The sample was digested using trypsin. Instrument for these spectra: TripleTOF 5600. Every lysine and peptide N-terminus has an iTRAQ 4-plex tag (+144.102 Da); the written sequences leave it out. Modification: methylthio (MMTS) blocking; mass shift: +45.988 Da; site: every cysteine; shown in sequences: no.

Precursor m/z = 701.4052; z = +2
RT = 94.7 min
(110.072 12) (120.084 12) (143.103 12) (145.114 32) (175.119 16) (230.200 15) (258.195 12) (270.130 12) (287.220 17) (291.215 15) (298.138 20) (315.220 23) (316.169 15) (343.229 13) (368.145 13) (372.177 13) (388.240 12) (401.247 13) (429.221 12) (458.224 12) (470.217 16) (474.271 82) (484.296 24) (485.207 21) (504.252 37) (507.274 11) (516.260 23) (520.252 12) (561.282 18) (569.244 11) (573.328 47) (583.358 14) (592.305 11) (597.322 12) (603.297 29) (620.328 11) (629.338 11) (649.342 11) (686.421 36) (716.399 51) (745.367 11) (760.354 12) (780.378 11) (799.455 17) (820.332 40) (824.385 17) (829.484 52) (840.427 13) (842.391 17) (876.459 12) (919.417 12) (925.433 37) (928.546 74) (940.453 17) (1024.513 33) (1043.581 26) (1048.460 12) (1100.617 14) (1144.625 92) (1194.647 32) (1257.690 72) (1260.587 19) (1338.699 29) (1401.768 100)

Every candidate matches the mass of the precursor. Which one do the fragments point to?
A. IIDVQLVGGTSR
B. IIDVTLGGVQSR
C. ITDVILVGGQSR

Answer: C, ITDVILVGGQSR.

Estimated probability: 99%
Ion assignments:
mz,ion
1144.625,y11
474.271,b3
928.546,y9
829.484,y8
716.399,y7
573.328,b4
504.252,y5
686.421,b5
1043.581,y10
175.119,y1
230.200,a1
258.195,b1
429.221,y4-18